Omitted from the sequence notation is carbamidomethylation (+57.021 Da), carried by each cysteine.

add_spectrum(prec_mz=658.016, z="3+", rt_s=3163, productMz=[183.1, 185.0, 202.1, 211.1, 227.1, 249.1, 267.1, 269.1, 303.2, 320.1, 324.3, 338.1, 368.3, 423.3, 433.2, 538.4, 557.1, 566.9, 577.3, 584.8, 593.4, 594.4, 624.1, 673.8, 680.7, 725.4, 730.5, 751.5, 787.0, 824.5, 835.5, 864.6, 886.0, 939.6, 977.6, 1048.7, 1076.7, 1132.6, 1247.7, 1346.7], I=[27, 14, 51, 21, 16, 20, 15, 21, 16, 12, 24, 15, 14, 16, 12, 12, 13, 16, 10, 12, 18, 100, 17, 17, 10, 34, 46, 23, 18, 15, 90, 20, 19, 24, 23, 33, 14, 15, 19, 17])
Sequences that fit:
#1 SNTPILVDGK(+8)DVMPEVNK(+8) - 0.99
Modifications: a heavy SILAC label on K10 and a heavy SILAC label on K18; Calculated monoisotopic mass: 1971.0318 Da; Share of listed intensity explained: 65%; Cleavages seen: 13 of 17; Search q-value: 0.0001; Protein: Glucose-6-phosphate isomerase (GPI, P06744); Location: 107-124; Taxon: Homo sapiens; Stretches of unproven order: S1-N2, V7-D8, V12-M13, N17-K18
Marked peaks: {"b(2)-NH3": 185.0, "b(2)": 202.1, "y(4)(2+)": 249.1, "y(2)": 269.1, "b(3)": 303.2, "y(3)": 368.3, "y(9)(2+)": 538.4, "y(10)(2+)": 566.9, "y(5)-NH3": 577.3, "y(5)": 594.4, "y(11)(2+) or b(12)(2+)": 624.1, "y(12)(2+)": 673.8, "y(6) or b(7)": 725.4, "y(13)(2+)": 730.5, "y(14)(2+)": 787.0, "y(7)": 824.5, "y(15)(2+)": 835.5, "y(16)(2+)": 886.0, "y(8)": 939.6, "y(10)": 1132.6, "y(11) or b(12)": 1247.7, "y(12)": 1346.7}

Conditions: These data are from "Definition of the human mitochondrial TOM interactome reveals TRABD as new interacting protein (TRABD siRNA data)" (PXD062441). The sample is from Homo sapiens. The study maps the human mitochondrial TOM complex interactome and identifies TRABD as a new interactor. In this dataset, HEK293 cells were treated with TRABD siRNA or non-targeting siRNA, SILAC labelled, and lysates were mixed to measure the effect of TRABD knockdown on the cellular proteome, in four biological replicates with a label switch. The proteins underwent trypsin digestion. Acquired on Orbitrap Ascend with HCD. The fragment scans are low resolution (about ±0.5 m/z).